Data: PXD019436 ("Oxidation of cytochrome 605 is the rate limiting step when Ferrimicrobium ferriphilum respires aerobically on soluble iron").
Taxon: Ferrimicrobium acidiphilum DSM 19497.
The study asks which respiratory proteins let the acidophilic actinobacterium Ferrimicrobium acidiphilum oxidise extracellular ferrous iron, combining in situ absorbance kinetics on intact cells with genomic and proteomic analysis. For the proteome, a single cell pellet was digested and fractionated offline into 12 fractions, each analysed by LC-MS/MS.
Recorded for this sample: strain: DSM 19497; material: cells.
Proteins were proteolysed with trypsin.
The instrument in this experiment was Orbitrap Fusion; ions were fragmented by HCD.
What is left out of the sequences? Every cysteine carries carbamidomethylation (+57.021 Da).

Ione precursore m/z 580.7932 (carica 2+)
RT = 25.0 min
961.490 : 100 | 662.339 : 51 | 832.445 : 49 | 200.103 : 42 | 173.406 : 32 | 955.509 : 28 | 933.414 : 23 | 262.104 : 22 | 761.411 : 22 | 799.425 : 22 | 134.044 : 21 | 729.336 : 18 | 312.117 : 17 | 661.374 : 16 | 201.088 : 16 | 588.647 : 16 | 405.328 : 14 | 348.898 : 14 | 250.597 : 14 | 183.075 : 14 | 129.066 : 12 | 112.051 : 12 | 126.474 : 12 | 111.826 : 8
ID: AQEAVSQ(deam)LADK
Confidence in the match: highly likely, 85%
Other possibilities: none in contention
Chemical formula: C48H81N13O20; Theoretical neutral mass: 1159.5721 Da; Intensity explained: 52%; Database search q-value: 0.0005; Protein match: Chaperonin GroEL (groL2, A0A0D8FWT3); Position in protein: 420-430
Ions assigned:
- b2-NH3+, 183.075
- b2+, 200.103
- int EA, 201.088
- b3-NH3+, 312.117
- y6+, 662.339
- y7+, 761.411
- y8+, 832.445
- y9+, 961.490